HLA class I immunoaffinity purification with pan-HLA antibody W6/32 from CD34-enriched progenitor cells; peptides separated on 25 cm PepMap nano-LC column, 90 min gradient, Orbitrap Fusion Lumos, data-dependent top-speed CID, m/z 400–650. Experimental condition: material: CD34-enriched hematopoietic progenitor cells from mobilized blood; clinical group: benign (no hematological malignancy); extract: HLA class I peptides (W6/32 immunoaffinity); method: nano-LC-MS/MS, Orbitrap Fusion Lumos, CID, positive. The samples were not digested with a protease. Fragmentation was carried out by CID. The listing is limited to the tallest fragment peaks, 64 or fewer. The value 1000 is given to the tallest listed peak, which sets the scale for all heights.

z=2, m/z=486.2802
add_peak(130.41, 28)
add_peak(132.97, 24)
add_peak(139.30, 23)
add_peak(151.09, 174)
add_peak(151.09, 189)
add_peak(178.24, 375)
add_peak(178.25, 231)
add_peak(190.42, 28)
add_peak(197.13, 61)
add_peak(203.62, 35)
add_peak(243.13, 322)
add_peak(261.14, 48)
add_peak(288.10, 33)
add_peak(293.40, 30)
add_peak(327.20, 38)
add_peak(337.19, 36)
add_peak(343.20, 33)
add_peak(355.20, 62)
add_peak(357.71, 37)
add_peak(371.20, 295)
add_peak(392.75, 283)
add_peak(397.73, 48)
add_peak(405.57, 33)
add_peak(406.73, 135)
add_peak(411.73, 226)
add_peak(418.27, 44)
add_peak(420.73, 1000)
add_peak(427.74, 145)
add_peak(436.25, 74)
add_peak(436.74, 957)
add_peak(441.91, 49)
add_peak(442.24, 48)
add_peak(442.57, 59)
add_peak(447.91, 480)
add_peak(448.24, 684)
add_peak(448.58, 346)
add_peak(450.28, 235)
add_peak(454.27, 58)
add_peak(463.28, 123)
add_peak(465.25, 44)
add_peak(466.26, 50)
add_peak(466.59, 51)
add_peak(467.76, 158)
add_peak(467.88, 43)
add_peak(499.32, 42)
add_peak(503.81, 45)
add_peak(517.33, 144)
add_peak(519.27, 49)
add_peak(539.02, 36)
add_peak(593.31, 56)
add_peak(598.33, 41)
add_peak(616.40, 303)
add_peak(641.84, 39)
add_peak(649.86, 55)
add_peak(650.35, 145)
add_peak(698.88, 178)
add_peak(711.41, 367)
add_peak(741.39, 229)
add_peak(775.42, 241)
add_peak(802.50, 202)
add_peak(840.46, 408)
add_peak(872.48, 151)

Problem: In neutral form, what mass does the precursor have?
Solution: From (m/z − 1.00728) × 2 we get 970.546 Da.

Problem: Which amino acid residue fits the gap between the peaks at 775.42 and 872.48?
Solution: The observed gap, 97.06, agrees with the residue mass of proline (P), 97.05.

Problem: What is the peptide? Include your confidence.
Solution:
1. VPTRGSLEL: 90%

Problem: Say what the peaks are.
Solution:
197.13 → b2
243.13 → y2-H2O
261.14 → y2
411.73 → b8-H2O^2
420.73 → b8^2
427.74 → y8-H2O^2
436.74 → y8^2
598.33 → b6
711.41 → b7
775.42 → y7
840.46 → b8
872.48 → y8

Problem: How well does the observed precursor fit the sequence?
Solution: The error is +1.1 ppm, given a calculated m/z of 486.2796.

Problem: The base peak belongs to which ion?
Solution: It is b8^2 at m/z 420.73: the first 8 residues (VPTRGSLE), charge 2+.

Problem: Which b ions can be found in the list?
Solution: b2, b6, b7 and b8.